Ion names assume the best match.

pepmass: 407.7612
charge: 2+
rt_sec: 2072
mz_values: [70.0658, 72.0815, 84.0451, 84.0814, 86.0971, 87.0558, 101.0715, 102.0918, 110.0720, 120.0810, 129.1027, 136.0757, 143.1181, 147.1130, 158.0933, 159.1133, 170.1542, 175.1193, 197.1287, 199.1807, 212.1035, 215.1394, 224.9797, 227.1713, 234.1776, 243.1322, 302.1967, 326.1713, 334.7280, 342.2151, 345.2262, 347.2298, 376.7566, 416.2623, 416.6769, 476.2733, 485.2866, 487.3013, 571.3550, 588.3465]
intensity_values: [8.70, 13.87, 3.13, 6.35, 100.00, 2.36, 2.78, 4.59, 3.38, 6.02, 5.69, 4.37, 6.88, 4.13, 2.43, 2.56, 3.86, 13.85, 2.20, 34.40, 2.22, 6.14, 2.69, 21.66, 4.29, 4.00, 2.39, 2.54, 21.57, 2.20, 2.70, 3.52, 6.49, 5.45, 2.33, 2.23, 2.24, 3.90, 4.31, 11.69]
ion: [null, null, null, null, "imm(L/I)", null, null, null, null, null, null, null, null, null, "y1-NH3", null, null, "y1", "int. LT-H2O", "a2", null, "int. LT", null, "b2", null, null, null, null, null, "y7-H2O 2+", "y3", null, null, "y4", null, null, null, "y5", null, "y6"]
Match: ILTAAGLR
Certainty: 98%
Precursor mass error: +0.7 ppm
Bonds covered: 5 of 7
Measured neutral mass: 813.508 Da
Stretches of unproven order: G6-L7

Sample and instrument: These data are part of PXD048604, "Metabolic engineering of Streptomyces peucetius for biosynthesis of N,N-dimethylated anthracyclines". The origin of the sample is Streptomyces peucetius subsp. caesius. Digested with trypsin. Acquisition details: instrument Q Exactive HF, fragmentation HCD.